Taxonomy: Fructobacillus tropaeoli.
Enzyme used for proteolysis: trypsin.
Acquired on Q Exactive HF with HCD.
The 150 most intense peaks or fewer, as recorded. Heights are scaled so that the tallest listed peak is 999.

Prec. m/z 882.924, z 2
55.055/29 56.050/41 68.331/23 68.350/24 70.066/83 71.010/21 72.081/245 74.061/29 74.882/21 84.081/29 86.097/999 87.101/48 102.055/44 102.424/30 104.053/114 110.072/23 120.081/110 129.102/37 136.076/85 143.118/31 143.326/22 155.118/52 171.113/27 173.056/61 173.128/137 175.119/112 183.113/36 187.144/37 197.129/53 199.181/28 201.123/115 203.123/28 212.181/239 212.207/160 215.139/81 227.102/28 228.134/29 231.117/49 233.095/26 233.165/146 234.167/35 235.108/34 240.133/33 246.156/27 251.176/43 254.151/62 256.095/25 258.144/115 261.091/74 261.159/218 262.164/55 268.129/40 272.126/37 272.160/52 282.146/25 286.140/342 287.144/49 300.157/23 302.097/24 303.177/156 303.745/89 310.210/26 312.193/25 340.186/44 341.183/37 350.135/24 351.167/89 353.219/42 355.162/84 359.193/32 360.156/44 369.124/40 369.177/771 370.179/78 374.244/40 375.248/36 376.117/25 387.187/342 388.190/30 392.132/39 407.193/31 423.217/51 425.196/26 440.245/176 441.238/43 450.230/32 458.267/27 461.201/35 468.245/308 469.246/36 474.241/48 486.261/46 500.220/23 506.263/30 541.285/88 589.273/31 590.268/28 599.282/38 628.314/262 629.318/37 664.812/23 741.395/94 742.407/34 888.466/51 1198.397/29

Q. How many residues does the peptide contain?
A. Residues: 16.

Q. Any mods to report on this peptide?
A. No modification to report.

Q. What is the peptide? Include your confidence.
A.
1. DGLTVMEMFISTHGAR, probability 0.99

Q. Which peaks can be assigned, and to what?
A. 72.081 [imm V] | 74.061 [imm T] | 86.097 [imm L/I] | 87.101 [imm L/I isotope] | 102.055 [imm E] | 104.053 [imm M] | 110.072 [imm H] | 120.081 [imm F] | 143.118 [GL-CO internal] | 171.113 [GL internal] | 173.056 [b2] | 173.128 [TV-CO internal] | 175.119 [y1] | 183.113 [TV-H2O internal] | 187.144 [LT-CO internal] | 197.129 [LT-H2O internal] | 201.123 [TV internal] | 203.123 [VM-CO internal] | 215.139 [LT internal] | 231.117 [VM internal] | 233.095 [ME-CO internal] | 233.165 [FI-CO internal] | 234.167 [FI-CO internal isotope] | 246.156 [y2] | 254.151 [GLT-H2O internal] | 258.144 [a3] | 261.091 [ME internal] | 261.159 [FI internal] | 262.164 [FI internal isotope] | 268.129 [b3-H2O] | 272.160 [GLT internal] | 286.140 [b3] | 287.144 [b3 isotope] | 303.177 [y3] | 359.193 [a4] | 360.156 [VME internal] | 369.177 [b4-H2O] | 370.179 [b4-H2O isotope] | 387.187 [b4] | 388.190 [b4 isotope] | 392.132 [MEM internal] | 423.217 [y4-NH3] | 440.245 [y4] | 468.245 [b5-H2O] | 469.246 [b5-H2O isotope] | 486.261 [b5] | 541.285 [y5] | 599.282 [b6-H2O] | 628.314 [y6] | 629.318 [y6 isotope] | 741.395 [y7] | 888.466 [y8]

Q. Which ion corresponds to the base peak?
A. What appears at m/z 86.097 is imm L/I, namely the immonium ion of leucine or isoleucine.

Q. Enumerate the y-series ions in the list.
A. y1, y2, y3, y4, y5, y6, y7 and y8.

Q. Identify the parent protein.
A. DNA-directed RNA polymerase subunit beta' (rpoC, A0A3F3H2A3), residues 770 to 785.

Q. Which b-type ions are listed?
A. b2, b3, b4 and b5.